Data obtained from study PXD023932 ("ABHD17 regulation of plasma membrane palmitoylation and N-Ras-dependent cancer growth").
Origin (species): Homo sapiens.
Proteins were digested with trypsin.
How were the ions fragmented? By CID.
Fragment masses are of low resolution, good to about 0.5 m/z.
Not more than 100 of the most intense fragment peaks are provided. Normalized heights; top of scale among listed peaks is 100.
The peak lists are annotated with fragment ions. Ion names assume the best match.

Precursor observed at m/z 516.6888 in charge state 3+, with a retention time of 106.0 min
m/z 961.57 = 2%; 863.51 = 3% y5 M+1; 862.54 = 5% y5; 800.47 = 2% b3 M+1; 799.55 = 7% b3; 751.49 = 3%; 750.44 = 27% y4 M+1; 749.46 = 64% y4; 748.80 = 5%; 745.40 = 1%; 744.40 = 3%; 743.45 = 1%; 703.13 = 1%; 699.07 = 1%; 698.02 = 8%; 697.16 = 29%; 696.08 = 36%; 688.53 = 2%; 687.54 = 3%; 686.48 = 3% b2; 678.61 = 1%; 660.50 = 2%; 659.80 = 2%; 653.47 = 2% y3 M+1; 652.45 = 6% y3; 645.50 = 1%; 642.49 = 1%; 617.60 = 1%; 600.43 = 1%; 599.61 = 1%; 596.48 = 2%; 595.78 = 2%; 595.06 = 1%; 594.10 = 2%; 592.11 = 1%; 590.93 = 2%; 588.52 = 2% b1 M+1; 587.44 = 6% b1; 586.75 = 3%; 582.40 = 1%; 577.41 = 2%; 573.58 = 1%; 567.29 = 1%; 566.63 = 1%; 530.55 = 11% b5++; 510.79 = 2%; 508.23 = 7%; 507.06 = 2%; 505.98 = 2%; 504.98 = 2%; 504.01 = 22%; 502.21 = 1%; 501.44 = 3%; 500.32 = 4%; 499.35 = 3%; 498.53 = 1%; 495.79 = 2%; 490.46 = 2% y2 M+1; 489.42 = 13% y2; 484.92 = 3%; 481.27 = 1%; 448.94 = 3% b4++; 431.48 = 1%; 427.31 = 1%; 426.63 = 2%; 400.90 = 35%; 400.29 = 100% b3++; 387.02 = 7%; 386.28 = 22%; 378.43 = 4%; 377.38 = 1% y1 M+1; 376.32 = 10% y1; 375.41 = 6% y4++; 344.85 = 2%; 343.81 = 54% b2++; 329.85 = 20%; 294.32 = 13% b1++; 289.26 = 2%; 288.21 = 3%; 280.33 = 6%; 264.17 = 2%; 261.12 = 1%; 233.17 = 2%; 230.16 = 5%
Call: [TMT6plex]-K[TMT6plex]VLPYLK[TMT6plex] (0.99)
Chemical formula: C67[13C]12H133N12[15N]3O15
Explained intensity: 53%
Bond coverage: 6 of 6
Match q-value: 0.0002
From protein: Tumor necrosis factor receptor superfamily member 10B (TNFRSF10B, O14763)
Location: 239-245
Taxon: Homo sapiens
Measured neutral mass: 1547.045 Da
Order not shown by the fragments: none